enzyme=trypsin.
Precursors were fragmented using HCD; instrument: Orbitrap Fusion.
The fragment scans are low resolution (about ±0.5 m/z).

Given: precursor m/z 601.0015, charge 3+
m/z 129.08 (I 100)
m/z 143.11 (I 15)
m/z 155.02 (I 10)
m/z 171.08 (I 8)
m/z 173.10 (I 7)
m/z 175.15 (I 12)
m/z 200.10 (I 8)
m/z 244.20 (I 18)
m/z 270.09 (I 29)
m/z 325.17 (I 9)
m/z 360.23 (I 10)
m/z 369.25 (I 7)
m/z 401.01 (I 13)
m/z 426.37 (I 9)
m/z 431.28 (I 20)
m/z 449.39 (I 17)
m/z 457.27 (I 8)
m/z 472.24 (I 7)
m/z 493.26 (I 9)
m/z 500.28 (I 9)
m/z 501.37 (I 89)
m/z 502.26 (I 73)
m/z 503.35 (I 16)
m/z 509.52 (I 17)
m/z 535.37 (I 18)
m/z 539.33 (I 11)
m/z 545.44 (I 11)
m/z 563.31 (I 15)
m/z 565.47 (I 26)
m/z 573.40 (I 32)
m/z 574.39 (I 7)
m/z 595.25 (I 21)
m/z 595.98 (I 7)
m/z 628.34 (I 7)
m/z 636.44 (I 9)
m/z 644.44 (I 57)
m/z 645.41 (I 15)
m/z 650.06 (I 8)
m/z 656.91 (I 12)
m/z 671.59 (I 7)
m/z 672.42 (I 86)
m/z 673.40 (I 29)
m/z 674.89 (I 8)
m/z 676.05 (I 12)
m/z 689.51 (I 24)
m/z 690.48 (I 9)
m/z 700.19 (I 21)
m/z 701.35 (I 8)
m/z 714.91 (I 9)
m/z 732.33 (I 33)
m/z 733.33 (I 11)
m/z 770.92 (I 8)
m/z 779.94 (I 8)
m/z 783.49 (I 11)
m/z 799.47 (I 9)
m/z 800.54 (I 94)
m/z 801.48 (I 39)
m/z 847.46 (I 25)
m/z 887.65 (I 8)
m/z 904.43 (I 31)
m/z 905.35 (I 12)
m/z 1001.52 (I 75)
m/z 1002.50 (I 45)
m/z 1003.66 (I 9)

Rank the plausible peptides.
RIVGFVKPGDMVAAGQR - 99%

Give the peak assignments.
y1 175.15, y3 360.23, y4 431.28, y5 502.26, y7 732.33, y8 847.46, y9 904.43, y10 1001.52, y10^2 501.37, y11^2 565.47, b2 270.09, b3 369.25, b4 426.37, b5 573.40, b6 672.42, b7 800.54, b8^2 449.39, b10^2 535.37, b7-NH3 783.49, a1 129.08, a6 644.44, b7^2 or b11^3 401.01, p-H2O^3 595.25, y5 isotope 503.35, b5 isotope 574.39, b6 isotope 673.40, y7 isotope 733.33, b7 isotope 801.48, y9 isotope 905.35, y10 isotope 1002.50

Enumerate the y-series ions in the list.
y1, y3, y4, y5, y7, y8, y9, y10 and y11.

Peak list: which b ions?
b2, b3, b4, b5, b6, b7, b8 and b10.